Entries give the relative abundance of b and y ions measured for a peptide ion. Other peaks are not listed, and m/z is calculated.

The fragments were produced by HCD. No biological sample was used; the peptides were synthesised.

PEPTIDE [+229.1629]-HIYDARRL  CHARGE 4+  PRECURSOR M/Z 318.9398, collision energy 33
258.174=100 (y4²⁺)
367.229=82 (b1)
397.219=49 (y6²⁺)
184.118=17 (b1²⁺)
480.313=14 (b2)
453.761=12 (y7²⁺)
315.688=9 (y5²⁺)
288.203=6 (y2)
379.705=3 (b4²⁺)
132.102=1 (y1)
240.660=1 (b2²⁺)

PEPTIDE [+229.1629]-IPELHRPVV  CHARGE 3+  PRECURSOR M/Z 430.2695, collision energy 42
343.254=100 (b1)
569.350=22 (b3)
607.367=12 (y5)
470.309=11 (y4)
304.187=7 (y5²⁺)
440.307=4 (b2)
118.086=3 (y1)
314.207=3 (y3)
682.434=3 (b4)
720.452=3 (y6)
217.155=2 (y2)
488.301=1 (b6²⁺)
849.494=1 (y7)

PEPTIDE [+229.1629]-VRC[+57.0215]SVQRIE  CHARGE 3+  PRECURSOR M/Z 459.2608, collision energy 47
545.304=100 (y4)
329.239=97 (b1)
366.705=84 (b4²⁺)
480.268=64 (b6²⁺)
731.405=49 (y6)
644.373=42 (y5)
732.402=42 (b4)
148.060=41 (y1)
891.435=41 (y7)
485.340=38 (b2)
243.174=30 (b2²⁺)
417.246=30 (y3)
323.189=23 (b3²⁺)
645.370=23 (b3)
261.145=21 (y2)
831.471=18 (b5)
524.272=8 (y8²⁺)

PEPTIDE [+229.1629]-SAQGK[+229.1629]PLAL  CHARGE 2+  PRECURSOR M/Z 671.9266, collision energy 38
465.792=100 (b5²⁺)
570.861=93 (b7²⁺)
606.379=78 (b8²⁺)
317.202=33 (b1)
516.298=30 (b3)
388.239=26 (b2)
413.276=19 (y4)
827.555=19 (y6)
514.319=15 (b6²⁺)
573.319=15 (b4)
1026.651=15 (y8)
930.577=11 (b5)
955.614=11 (y7)
770.534=7 (y5)
1027.630=7 (b6)

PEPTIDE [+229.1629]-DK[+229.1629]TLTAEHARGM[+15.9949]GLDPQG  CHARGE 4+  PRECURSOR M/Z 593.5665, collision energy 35
691.038=100 (b15³⁺)
609.361=91 (b7²⁺)
301.151=53 (y3)
509.321=47 (b5²⁺)
458.797=44 (b4²⁺)
544.839=38 (b6²⁺)
615.001=34 (b13³⁺)
345.197=28 (b1)
402.255=25 (b3²⁺)
204.098=19 (y2)
677.890=19 (b8²⁺)
713.409=19 (b9²⁺)
452.263=16 (b8³⁺)
527.975=16 (b10³⁺)
652.696=16 (b14³⁺)
351.731=9 (b2²⁺)
475.942=6 (b9³⁺)
546.982=6 (b11³⁺)
595.994=6 (b12³⁺)
676.356=6 (y17³⁺)

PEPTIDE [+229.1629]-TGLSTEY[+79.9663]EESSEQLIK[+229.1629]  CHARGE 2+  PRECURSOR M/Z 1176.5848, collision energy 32
376.276=100 (y1)
501.323=36 (b3)
489.360=35 (y2)
588.355=20 (b4)
331.218=19 (b1)
818.446=19 (b6)
602.444=17 (y3)
388.239=15 (b2)
1033.609=15 (y7)
730.502=14 (y4)
689.403=10 (b5)
946.577=10 (y6)
1319.561=10 (b9)
1162.652=8 (y8)
1061.475=7 (b7)
1190.518=7 (b8)
859.545=6 (y5)
1976.894=6 (b15)
1291.694=5 (y9)
1534.724=5 (y10)
1622.667=5 (b12)
1750.726=5 (b13)
1863.810=5 (b14)
1851.846=4 (y13)
1406.593=3 (b10)
1764.814=3 (y12)

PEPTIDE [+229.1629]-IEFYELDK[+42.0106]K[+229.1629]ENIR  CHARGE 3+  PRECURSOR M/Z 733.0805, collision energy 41
175.119=100 (y1)
529.830=94 (y6²⁺)
343.254=91 (b1)
472.297=87 (b2)
619.365=82 (b3)
911.471=48 (b5)
782.429=33 (b4)
1139.582=31 (b7)
402.246=30 (y3)
531.289=21 (y4)
1058.652=20 (y6)
643.885=18 (y8²⁺)
587.343=17 (y7²⁺)
863.472=14 (y11²⁺)
1024.555=14 (b6)
1173.679=14 (y7)
927.994=13 (y12²⁺)
1012.061=13 (b12²⁺)
288.203=12 (y2)
955.519=12 (b11²⁺)
789.938=11 (y10²⁺)
833.976=8 (b9²⁺)
898.498=8 (b10²⁺)
1286.763=8 (y8)
444.777=7 (y5²⁺)
888.546=6 (y5)

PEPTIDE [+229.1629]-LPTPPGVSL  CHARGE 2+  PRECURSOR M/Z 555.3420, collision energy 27
219.134=100 (y2)
891.550=95 (b7)
792.482=66 (b6)
569.329=29 (y6)
132.102=11 (y1)
343.254=10 (b1)
472.277=5 (y5)
978.582=4 (b8)

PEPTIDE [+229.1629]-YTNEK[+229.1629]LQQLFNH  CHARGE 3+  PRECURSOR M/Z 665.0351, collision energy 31
156.077=100 (y1)
732.417=80 (b8²⁺)
788.959=76 (b9²⁺)
919.514=68 (b11²⁺)
668.387=48 (b7²⁺)
862.493=48 (b10²⁺)
270.120=36 (y2)
547.816=28 (b5²⁺)
604.358=28 (b6²⁺)
417.188=16 (y3)
393.234=8 (b1)
530.272=8 (y4)
737.367=4 (b4)

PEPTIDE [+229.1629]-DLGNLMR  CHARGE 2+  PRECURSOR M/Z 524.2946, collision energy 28
175.119=100 (y1)
742.430=50 (b5)
345.197=45 (b1)
629.346=37 (b4)
703.392=37 (y6)
873.470=32 (b6)
590.308=10 (y5)
458.281=9 (b2)
306.159=5 (y2)
419.243=2 (y3)
533.286=1 (y4)

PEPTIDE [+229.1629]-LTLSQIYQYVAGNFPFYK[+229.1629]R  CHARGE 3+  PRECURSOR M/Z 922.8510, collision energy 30
885.561=100 (b6)
772.477=65 (b5)
1328.731=63 (y9)
1257.694=59 (y8)
939.561=48 (y5)
1176.683=46 (b8)
1048.624=41 (b7)
343.254=37 (b1)
941.496=37 (y13²⁺)
1212.649=37 (y18²⁺)
1105.583=28 (y16²⁺)
444.302=26 (b2)
470.284=26 (y5²⁺)
557.386=26 (b3)
1296.717=24 (b18²⁺)
629.351=22 (y8²⁺)
1427.800=22 (y10)
175.119=20 (y1)
664.869=20 (y9²⁺)
795.935=20 (y11²⁺)
644.418=17 (b4)
714.404=17 (y10²⁺)
998.038=17 (y14²⁺)
1086.630=17 (y6)
1200.673=17 (y7)
859.964=15 (y12²⁺)
1339.746=15 (b9)
1062.067=13 (y15²⁺)
1162.125=13 (y17²⁺)
1590.863=13 (y11)
543.819=11 (y6²⁺)
1438.814=11 (b10)
1509.851=7 (b11)
1718.922=7 (y12)
348.224=4 (y3²⁺)
600.840=4 (y7²⁺)
842.509=4 (y4)

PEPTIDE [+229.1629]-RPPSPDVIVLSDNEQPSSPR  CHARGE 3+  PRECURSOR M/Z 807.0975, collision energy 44
440.248=100 (b6²⁺)
879.489=36 (b6)
543.289=15 (y5)
386.271=13 (b1)
175.119=11 (y1)
489.782=11 (b7²⁺)
272.172=10 (y2)
546.324=10 (b8²⁺)
914.433=8 (y8)
978.557=8 (b7)
671.347=6 (y6)
359.204=5 (y3)
1116.492=5 (y10)
595.858=4 (b9²⁺)
446.236=3 (y4)
652.400=3 (b10²⁺)
1091.641=3 (b8)
1229.576=3 (y11)
334.208=2 (b4²⁺)
667.409=2 (b4)
721.368=2 (y13²⁺)
800.390=2 (y7)
1029.460=2 (y9)
290.692=1 (b3²⁺)
1328.644=1 (y12)